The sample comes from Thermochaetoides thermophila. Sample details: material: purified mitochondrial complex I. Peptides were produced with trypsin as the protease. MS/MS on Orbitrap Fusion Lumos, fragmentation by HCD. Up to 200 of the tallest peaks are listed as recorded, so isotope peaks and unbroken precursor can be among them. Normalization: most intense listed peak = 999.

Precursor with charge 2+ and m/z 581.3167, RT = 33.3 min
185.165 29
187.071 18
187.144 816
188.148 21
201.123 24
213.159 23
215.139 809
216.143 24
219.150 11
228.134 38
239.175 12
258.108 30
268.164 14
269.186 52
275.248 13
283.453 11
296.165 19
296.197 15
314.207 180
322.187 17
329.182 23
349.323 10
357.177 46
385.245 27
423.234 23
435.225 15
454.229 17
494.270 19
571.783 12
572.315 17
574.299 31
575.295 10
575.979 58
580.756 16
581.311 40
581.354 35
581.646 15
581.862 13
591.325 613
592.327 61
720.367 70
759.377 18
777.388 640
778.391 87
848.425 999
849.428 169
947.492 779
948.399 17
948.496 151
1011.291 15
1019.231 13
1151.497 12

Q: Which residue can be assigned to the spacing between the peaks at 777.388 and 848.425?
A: The separation is 71.037, consistent with alanine (A) at residue mass 71.037.

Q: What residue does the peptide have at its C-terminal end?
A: Arginine, i.e. R.

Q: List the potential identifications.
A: TLVAGEPATFR [0.99]

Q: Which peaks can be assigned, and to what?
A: 848.425 = y8, 187.144 = a2, 215.139 = b2, 947.492 = y9, 777.388 = y7, 591.325 = y5, 314.207 = b3, 849.428 = y8 isotope, 948.496 = y9 isotope, 778.391 = y7 isotope, 720.367 = y6, 592.327 = y5 isotope, 357.177 = int VAGE, 228.134 = int VAG, 574.299 = y5-NH3, 258.108 = int AGE, 185.165 = int LV-CO, 385.245 = b4, 216.143 = b2 isotope, 213.159 = int LV, 423.234 = y3, 188.148 = a2 isotope, 494.270 = y4, 296.165 = y5++, 759.377 = y7-H2O, 187.071 = int GE, 322.187 = y2, 572.315 = prec-H2O++, 296.197 = b3-H2O

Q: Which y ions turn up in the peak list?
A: y2, y3, y4, y5, y6, y7, y8 and y9.